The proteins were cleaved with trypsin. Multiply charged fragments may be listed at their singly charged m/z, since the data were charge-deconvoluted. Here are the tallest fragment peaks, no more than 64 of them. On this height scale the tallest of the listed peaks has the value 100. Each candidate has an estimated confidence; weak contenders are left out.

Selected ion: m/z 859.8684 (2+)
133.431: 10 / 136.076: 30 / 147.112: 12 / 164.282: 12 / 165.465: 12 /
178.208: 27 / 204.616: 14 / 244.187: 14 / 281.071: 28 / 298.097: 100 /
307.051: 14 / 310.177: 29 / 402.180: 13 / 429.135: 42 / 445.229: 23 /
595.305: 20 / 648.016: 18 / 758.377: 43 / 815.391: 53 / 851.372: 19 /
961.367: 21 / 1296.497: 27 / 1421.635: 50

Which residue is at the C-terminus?
Lysine, K.

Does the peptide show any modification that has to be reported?
Yes. What should be reported: carbamidomethylation on C1.

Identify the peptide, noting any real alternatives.
C[Carbamidomethyl]HMQQEFYGDIYK (prob. 99%)

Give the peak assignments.
136.076 (Y immonium); 147.112 (y1); 298.097 (b2); 310.177 (y2); 429.135 (b3); 595.305 (y5); 758.377 (y6); 851.372 (prec-NH3 2+); 961.367 (b7); 1296.497 (b10); 1421.635 (y11)

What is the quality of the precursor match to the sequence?
Theory gives m/z 859.8687; the error is then -0.4 ppm.

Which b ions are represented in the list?
b2, b3, b7 and b10.

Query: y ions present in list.
y1, y2, y5, y6 and y11.